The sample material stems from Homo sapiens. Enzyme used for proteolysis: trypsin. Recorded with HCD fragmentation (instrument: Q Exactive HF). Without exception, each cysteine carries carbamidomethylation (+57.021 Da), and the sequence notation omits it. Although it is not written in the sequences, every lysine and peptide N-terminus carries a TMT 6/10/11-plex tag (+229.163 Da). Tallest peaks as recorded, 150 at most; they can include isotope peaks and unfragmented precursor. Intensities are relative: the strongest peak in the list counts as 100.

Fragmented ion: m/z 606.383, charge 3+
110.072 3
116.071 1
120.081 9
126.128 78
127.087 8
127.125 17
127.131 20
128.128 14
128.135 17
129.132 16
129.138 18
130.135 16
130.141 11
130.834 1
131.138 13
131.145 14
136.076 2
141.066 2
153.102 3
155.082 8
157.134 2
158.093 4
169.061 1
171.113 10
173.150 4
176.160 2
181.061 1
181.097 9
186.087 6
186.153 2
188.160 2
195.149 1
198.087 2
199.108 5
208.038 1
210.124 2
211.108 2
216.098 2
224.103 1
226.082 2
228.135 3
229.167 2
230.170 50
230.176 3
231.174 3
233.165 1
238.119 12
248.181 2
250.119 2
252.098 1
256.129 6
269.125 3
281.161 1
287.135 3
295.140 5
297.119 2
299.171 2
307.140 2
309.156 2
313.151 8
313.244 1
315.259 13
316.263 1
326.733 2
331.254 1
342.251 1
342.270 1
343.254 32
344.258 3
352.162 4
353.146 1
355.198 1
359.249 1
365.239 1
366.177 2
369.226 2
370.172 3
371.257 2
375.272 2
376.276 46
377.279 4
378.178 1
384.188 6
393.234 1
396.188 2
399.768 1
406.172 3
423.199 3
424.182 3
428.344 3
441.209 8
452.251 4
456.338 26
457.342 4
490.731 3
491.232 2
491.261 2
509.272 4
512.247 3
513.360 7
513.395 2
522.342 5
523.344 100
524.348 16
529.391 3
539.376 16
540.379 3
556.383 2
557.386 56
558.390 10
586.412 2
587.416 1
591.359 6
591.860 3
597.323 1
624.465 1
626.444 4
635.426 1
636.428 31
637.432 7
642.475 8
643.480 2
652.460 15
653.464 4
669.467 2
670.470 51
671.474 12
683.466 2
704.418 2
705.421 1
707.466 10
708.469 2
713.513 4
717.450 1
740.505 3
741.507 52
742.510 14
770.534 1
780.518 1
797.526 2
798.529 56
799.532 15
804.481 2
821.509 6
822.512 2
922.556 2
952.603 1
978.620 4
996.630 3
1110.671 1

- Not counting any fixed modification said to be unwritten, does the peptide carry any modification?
  No.

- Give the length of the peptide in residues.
  Peptide length = 13 residues.

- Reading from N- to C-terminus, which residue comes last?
  K = lysine.

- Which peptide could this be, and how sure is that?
  IITLAGPTNAIFK (confidence 99%)

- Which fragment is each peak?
  376.28 y1 | 523.34 y2 | 636.43 y3 | 707.47 y4 | 821.51 y5 | 922.56 y6 | 343.25 b1 | 456.34 b2 | 557.39 b3 | 670.47 b4 | 741.51 b5 | 798.53 b6 | 996.63 b8 | 1110.67 b9 | 359.25 y1-NH3 | 804.48 y5-NH3 | 539.38 b3-H2O | 652.46 b4-H2O | 780.52 b6-H2O | 978.62 b8-H2O | 315.26 a1 | 428.34 a2 | 529.39 a3 | 642.48 a4 | 713.51 a5 | 770.53 a6 | 127.09 int GP-CO | 155.08 int GP | 158.09 int NA-CO | 171.11 int PT-CO | 181.10 int PT-H2O | 186.09 int NA | 198.09 int TN-H2O | 199.11 int PT | 216.10 int TN | 238.12 int GPT-H2O | 256.13 int GPT | 269.13 int TNA-H2O | 287.14 int TNA | 295.14 int PTN-H2O | 299.17 int NAI | 313.15 int PTN | 370.17 int GPTN | 384.19 int PTNA | 120.08 F immonium | 230.17 intact tag | 126.13 reporter ion | 127.13 reporter ion | 127.13 reporter ion | 128.13 reporter ion | 128.14 reporter ion | 129.13 reporter ion | 129.14 reporter ion | 130.14 reporter ion | 130.14 reporter ion | 131.14 reporter ion | 131.15 reporter ion | 231.17 intact tag isotope | 316.26 a1 isotope | 344.26 b1 isotope | 377.28 y1 isotope | 457.34 b2 isotope | 524.35 y2 isotope | 540.38 b3-H2O isotope | 558.39 b3 isotope | 637.43 y3 isotope | 643.48 a4 isotope | 653.46 b4-H2O isotope | 671.47 b4 isotope | 708.47 y4 isotope | 742.51 b5 isotope | 799.53 b6 isotope | 822.51 y5 isotope